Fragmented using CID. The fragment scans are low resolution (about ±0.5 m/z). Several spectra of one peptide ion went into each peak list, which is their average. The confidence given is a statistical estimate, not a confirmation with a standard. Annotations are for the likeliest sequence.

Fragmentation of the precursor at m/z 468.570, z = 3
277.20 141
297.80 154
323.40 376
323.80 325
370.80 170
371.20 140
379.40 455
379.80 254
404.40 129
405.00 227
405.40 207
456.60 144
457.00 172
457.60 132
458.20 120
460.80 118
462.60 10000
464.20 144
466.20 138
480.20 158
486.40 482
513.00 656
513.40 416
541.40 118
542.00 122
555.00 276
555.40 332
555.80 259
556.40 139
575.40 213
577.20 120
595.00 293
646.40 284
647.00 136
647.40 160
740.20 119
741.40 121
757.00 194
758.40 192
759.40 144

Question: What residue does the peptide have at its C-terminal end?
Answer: Arginine, i.e. R.

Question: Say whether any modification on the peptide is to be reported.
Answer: No, none to report.

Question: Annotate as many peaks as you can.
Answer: 379.40: y3, 379.80: y6 2+, 575.40: b5, 646.40: b6, 323.80: b6 2+, 405.40: b7 2+, 513.40: b9 2+, 555.40: y10-H2O 2+, 486.40: b4-H2O

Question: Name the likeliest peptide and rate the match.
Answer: {"YILNAAYDTGFR": 0.99}